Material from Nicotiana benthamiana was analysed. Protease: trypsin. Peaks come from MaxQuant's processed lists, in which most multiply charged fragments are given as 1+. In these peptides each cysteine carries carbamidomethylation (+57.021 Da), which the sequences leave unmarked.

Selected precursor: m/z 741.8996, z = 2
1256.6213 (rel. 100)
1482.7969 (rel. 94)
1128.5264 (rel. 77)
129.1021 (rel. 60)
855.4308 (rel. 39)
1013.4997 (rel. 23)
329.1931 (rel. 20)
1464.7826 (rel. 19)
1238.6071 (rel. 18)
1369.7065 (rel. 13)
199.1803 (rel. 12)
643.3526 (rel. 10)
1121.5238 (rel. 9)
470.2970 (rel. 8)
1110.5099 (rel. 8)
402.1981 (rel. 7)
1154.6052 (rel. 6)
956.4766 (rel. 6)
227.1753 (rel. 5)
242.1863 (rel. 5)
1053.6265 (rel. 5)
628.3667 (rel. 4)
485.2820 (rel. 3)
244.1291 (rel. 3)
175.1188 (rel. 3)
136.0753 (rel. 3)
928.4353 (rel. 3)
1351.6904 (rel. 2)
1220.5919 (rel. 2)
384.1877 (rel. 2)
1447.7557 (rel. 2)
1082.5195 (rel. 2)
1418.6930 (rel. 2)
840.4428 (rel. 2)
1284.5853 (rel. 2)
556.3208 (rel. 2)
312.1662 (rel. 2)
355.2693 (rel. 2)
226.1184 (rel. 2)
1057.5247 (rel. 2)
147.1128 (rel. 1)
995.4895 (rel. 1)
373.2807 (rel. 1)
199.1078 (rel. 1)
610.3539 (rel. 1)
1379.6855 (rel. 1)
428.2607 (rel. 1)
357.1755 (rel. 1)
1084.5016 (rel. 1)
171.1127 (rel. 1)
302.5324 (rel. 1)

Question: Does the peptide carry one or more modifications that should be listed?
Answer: Yes, the peptide carries deamidation on N4.

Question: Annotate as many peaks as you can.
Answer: y(13) (1256.6213); prec (1482.7969); y(12) (1128.5264); y(9) (855.4308); y(11) (1013.4997); y(3) (329.1931); y(13)-H2O (1238.6071); y(14) (1369.7065); a(2) (199.1803); y(7) (643.3526); b(4) (470.2970); y(12)-H2O (1110.5099); int(KN(+0.98)GT) (402.1981); b(12) (1154.6052); y(10) (956.4766); b(2) (227.1753); int(LK) (242.1863); b(6) (628.3667); y(5) (485.2820); int(KN(+0.98)) (244.1291); y(1) (175.1188); y(14)-H2O (1351.6904); b(8) (840.4428); y(6) (556.3208); y(3)-NH3 (312.1662); b(3) (355.2693); y(11)-H2O (995.4895); int(TP) (199.1078); b(6)-H2O (610.3539); y(4) (428.2607); int(TP-CO) (171.1127)

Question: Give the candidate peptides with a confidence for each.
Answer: LLKN(+0.98)GTPDSAGVPGR [99%]

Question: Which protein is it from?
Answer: Coilin isoform X1 (LOC104236869, A0A1U7XEA1, Nicotiana sylvestris), residues 705 to 719 (shared; other genes: 4).

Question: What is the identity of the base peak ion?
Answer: The peak at m/z 1256.6213 comes from y(13), that is, the last 13 residues (KNGTPDSAGVPGR), charge 1+.

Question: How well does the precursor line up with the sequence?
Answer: The m/z should be 741.8992 in theory, so the error is +0.6 ppm.

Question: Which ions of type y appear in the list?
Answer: y1, y3, y4, y5, y6, y7, y9, y10, y11, y12, y13 and y14.